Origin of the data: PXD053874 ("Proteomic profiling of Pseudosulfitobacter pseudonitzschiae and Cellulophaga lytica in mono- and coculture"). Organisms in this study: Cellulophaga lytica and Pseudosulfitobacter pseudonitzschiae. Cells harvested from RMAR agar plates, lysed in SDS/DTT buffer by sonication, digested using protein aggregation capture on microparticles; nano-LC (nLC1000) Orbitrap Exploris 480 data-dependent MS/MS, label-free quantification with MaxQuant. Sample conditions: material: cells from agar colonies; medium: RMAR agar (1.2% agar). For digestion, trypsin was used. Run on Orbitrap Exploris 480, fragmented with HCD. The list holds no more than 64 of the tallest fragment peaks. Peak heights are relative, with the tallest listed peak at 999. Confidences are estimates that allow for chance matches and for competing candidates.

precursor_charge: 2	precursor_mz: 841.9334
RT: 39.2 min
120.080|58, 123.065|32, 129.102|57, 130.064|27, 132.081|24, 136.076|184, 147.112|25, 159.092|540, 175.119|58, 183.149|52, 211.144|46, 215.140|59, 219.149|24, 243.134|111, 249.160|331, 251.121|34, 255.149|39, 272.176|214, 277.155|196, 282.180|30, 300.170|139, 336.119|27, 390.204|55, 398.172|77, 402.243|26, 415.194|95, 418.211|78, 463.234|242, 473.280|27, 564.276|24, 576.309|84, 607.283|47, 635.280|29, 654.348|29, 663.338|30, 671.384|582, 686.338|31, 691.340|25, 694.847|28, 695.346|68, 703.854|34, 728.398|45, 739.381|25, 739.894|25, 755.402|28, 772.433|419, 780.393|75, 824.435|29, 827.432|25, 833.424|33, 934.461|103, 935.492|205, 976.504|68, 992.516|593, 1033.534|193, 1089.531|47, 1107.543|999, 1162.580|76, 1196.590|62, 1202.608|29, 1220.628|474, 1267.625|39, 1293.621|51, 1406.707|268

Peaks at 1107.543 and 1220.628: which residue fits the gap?
With a residue mass of 113.084, leucine or isoleucine (L/I) matches the gap of 113.085.

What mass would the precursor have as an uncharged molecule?
Computed: 1681.852 Da. Method: (m/z − 1.00728) × 2.

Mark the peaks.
{"175.119": "y1 +R", "402.243": "y3 +NL", "473.280": "y4 +A", "671.384": "y6 +PT", "772.433": "y7 +T", "935.492": "y8 +Y", "992.516": "y9 +G", "1107.543": "y10 +D", "1220.628": "y11 +L", "1406.707": "y12 +W", "703.854": "y12++", "277.155": "b2 +YI", "463.234": "b3 +W", "691.340": "b5 +LD", "755.402": "y7-NH3", "1089.531": "y10-H2O", "1202.608": "y11-H2O", "694.847": "y12-H2O++", "695.346": "y12-NH3++", "249.160": "a2", "833.424": "prec-NH3++", "272.176": "IW-CO internal", "300.170": "IW internal", "336.119": "DGY internal", "415.194": "WLD internal", "136.076": "imm Y", "159.092": "imm W"}

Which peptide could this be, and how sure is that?
YIWLDGYTPTANLR
Certainty: 0.99

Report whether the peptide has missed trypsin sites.
It has none.

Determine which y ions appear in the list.
y1, y3, y4, y6, y7, y8, y9, y10, y11 and y12.

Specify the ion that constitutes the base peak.
The ion y10 gives the peak at m/z 1107.543; it corresponds to the last 10 residues (DGYTPTANLR), charge 1+.

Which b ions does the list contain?
b2, b3 and b5.